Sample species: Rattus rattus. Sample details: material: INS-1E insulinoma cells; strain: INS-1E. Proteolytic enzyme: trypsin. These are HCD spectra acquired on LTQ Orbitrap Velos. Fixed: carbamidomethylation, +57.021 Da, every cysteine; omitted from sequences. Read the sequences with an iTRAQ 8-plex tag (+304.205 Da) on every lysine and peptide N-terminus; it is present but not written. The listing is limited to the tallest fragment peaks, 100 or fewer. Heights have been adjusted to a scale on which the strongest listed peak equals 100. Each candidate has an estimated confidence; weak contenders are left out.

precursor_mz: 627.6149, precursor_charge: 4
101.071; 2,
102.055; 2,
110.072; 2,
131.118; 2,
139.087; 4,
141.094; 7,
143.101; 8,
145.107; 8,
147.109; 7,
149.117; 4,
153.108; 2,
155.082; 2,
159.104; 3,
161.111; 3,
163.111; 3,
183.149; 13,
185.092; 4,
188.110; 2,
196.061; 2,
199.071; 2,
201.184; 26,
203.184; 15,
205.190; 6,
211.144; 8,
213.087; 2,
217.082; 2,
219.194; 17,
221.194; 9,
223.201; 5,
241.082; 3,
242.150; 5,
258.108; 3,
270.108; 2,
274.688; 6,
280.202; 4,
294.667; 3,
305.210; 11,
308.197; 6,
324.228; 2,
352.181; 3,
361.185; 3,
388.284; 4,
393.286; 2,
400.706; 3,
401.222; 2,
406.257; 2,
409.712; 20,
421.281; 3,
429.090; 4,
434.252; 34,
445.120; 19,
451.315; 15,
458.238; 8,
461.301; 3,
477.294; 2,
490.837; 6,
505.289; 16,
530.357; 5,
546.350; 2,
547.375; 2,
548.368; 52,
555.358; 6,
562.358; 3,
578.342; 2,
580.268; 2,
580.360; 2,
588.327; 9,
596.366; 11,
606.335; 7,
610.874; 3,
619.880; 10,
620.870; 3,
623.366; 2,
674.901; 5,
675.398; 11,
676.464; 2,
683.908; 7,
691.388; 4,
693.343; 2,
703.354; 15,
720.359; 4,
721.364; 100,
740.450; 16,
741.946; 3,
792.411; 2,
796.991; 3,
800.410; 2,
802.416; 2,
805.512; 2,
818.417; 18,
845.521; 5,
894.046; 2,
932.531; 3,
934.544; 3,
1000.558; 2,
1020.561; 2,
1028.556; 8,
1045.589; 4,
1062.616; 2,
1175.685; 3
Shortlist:
* EATN(+0.98)PPIIQEEKPK, probability 0.99
Modifications: deamidation on N4
Elemental formula: C91[13C]21H187N26[15N]3O34
Theoretical neutral mass: 2506.4411 Da
Precursor error: -4.2 ppm
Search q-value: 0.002
Source protein: Protein disulfide-isomerase A3 (Pdia3, P11598)
Labelled peaks: 451.315 (y1), 548.368 (y2), 274.688 (y2^2+), 490.837 (y3^2+), 555.358 (y4^2+), 619.880 (y5^2+), 683.908 (y6^2+), 740.450 (y7^2+), 796.991 (y8^2+), 845.521 (y9^2+), 894.046 (y10^2+), 596.366 (y10^3+), 434.252 (b1), 505.289 (b2), 606.335 (b3), 721.364 (b4), 818.417 (b5), 1028.556 (b7), 530.357 (y2-18), 546.350 (y4-18^2+), 610.874 (y5-18^2+), 674.901 (y6-18^2+), 675.398 (y6-17^2+), 588.327 (b3-18), 703.354 (b4-18), 800.410 (b5-18), 1020.561 (b13-17^2+), 406.257 (a1), 477.294 (a2), 578.342 (a3), 1000.558 (a7), 183.149 (int. PI-28), 185.092 (int. N(+0.98)P-28), 199.071 (int. TN(+0.98)-18), 211.144 (int. PI), 213.087 (int. N(+0.98)P), 217.082 (int. TN(+0.98)), 242.150 (int. IQ), 258.108 (int. QE), 308.197 (int. PPI), 324.228 (int. PII), 421.281 (int. PPII), 691.388 (int. EEK), 101.071 (imm Q), 102.055 (imm E), 305.210 (cleaved tag)